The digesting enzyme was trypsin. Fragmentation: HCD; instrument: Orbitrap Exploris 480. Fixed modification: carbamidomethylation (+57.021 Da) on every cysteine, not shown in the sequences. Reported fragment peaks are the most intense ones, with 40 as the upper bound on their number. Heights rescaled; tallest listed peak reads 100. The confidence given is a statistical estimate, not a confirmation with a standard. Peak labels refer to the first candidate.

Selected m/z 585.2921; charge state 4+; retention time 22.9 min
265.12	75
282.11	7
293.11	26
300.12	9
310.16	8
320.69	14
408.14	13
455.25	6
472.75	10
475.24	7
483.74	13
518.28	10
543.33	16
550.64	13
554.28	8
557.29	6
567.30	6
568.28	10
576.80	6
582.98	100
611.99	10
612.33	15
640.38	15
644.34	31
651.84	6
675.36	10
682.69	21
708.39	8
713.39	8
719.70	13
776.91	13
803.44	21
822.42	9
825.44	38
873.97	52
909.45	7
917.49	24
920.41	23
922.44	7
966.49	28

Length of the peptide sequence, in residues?
The peptide is 20 residues long.

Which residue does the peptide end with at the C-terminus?
It is arginine (R).

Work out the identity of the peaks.
265.12 → a2
282.11 → internal DPS-H2O
293.11 → b2
300.12 → internal DPS
320.69 → y6²⁺
408.14 → b3
518.28 → y13³⁺
543.33 → y5
550.64 → y14³⁺
582.98 → y15³⁺
611.99 → y16³⁺
612.33 → y16³⁺ iso1
640.38 → y6
644.34 → y17³⁺
651.84 → y11²⁺
682.69 → y18³⁺
708.39 → y12²⁺
776.91 → y13²⁺
803.44 → y7
825.44 → y14²⁺
873.97 → y15²⁺
917.49 → y16²⁺

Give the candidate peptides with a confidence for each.
  YEDPSPPHLIRDDYPPALSR (99%)

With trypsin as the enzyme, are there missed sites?
1 altogether: after R11.